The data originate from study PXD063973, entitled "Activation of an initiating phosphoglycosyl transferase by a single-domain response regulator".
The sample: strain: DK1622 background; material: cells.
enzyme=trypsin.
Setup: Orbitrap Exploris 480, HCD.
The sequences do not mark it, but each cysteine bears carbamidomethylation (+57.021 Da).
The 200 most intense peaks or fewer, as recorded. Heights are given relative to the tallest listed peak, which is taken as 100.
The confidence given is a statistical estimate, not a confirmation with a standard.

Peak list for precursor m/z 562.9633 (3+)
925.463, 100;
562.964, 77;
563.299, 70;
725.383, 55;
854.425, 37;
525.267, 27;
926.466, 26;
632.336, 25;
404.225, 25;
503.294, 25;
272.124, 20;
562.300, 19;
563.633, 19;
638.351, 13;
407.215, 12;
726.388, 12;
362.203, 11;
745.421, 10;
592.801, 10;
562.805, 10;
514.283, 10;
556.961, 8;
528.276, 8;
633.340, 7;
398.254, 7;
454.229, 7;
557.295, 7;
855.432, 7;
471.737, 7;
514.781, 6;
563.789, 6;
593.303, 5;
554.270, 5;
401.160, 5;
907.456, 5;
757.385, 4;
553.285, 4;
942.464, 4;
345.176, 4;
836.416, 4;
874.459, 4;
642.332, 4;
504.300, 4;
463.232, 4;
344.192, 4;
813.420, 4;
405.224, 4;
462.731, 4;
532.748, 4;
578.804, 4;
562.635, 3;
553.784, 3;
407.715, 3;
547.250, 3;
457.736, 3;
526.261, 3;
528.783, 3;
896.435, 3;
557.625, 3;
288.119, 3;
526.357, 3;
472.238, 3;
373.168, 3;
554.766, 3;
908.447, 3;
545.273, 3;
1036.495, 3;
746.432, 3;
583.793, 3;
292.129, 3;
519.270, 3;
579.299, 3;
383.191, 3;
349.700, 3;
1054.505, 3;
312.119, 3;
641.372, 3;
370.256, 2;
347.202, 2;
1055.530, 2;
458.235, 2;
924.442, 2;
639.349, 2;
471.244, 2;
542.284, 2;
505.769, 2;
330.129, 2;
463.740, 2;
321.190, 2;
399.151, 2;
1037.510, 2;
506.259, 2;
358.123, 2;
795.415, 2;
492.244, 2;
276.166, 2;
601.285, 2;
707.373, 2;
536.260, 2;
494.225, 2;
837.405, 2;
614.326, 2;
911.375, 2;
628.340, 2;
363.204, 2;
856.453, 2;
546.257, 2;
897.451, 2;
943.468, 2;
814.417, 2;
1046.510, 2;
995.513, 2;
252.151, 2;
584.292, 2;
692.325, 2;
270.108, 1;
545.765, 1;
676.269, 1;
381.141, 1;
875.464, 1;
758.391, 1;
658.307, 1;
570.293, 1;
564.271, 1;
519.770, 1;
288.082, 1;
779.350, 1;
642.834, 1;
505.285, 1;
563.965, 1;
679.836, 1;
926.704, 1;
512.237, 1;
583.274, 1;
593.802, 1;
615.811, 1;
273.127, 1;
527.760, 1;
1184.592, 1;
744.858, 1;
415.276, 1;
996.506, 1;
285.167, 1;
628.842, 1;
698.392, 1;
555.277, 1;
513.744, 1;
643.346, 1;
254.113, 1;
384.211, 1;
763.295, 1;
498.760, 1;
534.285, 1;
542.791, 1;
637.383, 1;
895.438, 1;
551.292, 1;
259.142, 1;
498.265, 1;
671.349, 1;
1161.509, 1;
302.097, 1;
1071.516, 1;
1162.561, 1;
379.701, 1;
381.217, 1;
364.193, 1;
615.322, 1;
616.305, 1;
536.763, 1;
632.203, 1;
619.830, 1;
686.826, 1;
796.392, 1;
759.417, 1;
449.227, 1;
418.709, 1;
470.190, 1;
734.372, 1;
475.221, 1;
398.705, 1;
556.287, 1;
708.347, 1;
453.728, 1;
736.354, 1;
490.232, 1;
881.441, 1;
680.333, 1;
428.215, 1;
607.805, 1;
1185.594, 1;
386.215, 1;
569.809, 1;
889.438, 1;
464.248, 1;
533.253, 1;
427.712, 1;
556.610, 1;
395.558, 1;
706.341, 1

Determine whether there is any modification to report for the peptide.
No modification to report.

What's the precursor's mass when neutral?
Using (m/z − 1.00728) × 3, the mass is 1685.868 Da.

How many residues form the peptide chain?
The peptide has 15 residues.

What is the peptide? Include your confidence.
* RQLKDGDELEVGATR	confident

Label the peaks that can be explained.
m/z 562.964: p^3
m/z 563.299: p^3 iso1
m/z 632.336: y6
m/z 404.225: y4
m/z 503.294: y5
m/z 563.633: p^3 iso2
m/z 407.215: b7^2
m/z 745.421: y7
m/z 592.801: b10^2
m/z 556.961: p-H2O^3
m/z 528.276: b9^2
m/z 633.340: y6 iso1
m/z 398.254: b3
m/z 557.295: p-H2O^3 iso1
m/z 471.737: b8^2
m/z 593.303: b10^2 iso1
m/z 757.385: y14-NH3^2
m/z 942.464: b8
m/z 874.459: y8
m/z 642.332: b11^2
m/z 504.300: y5 iso1
m/z 463.232: b8-H2O^2 iso1
m/z 813.420: b7
m/z 462.731: b8-H2O^2
m/z 407.715: b7^2 iso1
m/z 528.783: b9^2 iso1
m/z 557.625: p-H2O^3 iso2
m/z 472.238: b8^2 iso1
m/z 583.793: b10-H2O^2
m/z 519.270: b9-H2O^2
m/z 349.700: b6^2
m/z 641.372: b5
m/z 370.256: a3
m/z 347.202: y3
m/z 471.244: int. ELEV
m/z 321.190: b5^2
m/z 795.415: b7-H2O
m/z 276.166: y2
m/z 614.326: y6-H2O
m/z 856.453: y8-H2O
m/z 943.468: b8 iso1
m/z 814.417: b7 iso1
m/z 1046.510: y10
m/z 252.151: y5^2
m/z 584.292: b10-H2O^2 iso1
m/z 875.464: y8 iso1
m/z 519.770: b9-H2O^2 iso1
m/z 288.082: int. DGD
m/z 642.834: b11^2 iso1
m/z 563.965: p^3 iso3
m/z 593.802: b10^2 iso2
m/z 1184.592: b10
m/z 285.167: b2
m/z 698.392: b6
m/z 259.142: y2-NH3
m/z 302.097: int. GDE
m/z 796.392: b7-NH3
m/z 398.705: b7-NH3^2
m/z 1185.594: b10 iso1
m/z 386.215: y4-H2O
Probable co-eluting peptide: AEAESLYQSK [z=2] - b3 272.124, y3 362.203, y4 525.267, b6 601.285, y5 638.351, y6 725.383, y7 854.425, y8 925.463, y9 1054.505